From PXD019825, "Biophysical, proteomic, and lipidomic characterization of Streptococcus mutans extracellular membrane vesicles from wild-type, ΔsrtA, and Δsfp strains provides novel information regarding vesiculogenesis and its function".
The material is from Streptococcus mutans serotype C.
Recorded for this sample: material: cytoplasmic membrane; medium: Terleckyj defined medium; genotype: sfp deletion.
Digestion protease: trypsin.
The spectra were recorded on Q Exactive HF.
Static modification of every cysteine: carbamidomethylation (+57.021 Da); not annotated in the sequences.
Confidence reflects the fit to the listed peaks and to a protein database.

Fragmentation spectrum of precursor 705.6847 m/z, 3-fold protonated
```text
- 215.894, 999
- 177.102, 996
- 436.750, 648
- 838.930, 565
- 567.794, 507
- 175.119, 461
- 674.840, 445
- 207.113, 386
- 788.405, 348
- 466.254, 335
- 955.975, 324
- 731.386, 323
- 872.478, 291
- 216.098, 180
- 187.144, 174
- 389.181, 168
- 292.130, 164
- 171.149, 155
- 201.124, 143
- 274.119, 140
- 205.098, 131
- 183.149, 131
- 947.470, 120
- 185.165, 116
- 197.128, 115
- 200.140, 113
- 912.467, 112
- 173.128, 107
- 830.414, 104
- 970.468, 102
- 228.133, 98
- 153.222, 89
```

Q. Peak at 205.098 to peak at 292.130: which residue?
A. They sit 87.032 apart, and that matches serine (S) (residue mass 87.032).

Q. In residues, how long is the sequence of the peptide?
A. The peptide is 18 residues long.

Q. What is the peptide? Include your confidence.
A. {"GFSFTNLVDFDALYGHRR": "99%"}

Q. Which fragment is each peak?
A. y1 = 175.12; a2 = 177.10; internal NL-CO = 200.14; b2 = 205.10; internal TN = 216.10; internal NL = 228.13; b3-H2O = 274.12; b3 = 292.13; y7^2 = 436.75; y9^2 = 567.79; y11^2 = 674.84; y12^2 = 731.39; y13^2 = 788.41; y14-NH3^2 = 830.41; y14^2 = 838.93; y7 = 872.48; y15^2 = 912.47; y16-NH3^2 = 947.47; y16^2 = 955.98

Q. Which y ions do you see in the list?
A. y1, y7, y9, y11, y12, y13, y14, y15 and y16.